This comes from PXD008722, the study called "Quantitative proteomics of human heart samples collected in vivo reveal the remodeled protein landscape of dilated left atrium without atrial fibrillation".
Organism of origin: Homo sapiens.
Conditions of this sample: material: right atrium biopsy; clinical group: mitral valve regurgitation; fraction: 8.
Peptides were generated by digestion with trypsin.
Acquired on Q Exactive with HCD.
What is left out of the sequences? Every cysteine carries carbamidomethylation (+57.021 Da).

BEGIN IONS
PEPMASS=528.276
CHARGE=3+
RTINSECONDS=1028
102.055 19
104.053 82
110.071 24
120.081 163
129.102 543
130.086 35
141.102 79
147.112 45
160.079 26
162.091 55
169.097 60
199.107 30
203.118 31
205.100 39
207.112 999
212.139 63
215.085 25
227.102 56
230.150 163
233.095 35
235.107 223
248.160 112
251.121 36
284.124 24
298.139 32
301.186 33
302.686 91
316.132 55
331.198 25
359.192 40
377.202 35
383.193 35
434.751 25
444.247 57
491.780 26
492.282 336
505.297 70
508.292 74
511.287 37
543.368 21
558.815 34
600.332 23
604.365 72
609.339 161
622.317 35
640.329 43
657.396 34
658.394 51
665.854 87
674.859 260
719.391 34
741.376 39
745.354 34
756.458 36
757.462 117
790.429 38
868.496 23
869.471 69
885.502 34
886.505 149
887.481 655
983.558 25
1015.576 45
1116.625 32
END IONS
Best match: SFMTTKPADVKETK (firm)
Modified residues: none; Matched intensity: 77%; Bond coverage: 12 of 13; Protein: Cardiomyopathy-associated protein 5 (CMYA5, Q8N3K9); Position in protein: 1868-1881
Ions assigned: 102.055 -> E immonium, 104.053 -> M immonium, 120.081 -> F immonium, 129.102 -> y1-H2O, 130.086 -> y1-NH3, 141.102 -> internal-PA-CO, 147.112 -> y1, 169.097 -> internal-PA, 205.100 -> internal-MT-CO, 207.112 -> a2, 215.085 -> internal-MT-H2O, 230.150 -> y2-H2O, 233.095 -> internal-MT, 235.107 -> b2, 248.160 -> y2, 284.124 -> internal-PAD, 302.686 -> y5++, 331.198 -> internal-TTK, 359.192 -> y3-H2O, 377.202 -> y3, 383.193 -> internal-PADV, 444.247 -> y8++, 505.297 -> y4, 508.292 -> y9++, 511.287 -> internal-PADVK, 558.815 -> y10++, 600.332 -> y11-H2O++, 604.365 -> y5, 609.339 -> y11++, 640.329 -> internal-PADVKE, 665.854 -> y12-H2O++, 674.859 -> y12++, 719.391 -> y6, 790.429 -> y7, 869.471 -> y8-H2O, 887.481 -> y8, 1015.576 -> y9, 1116.625 -> y10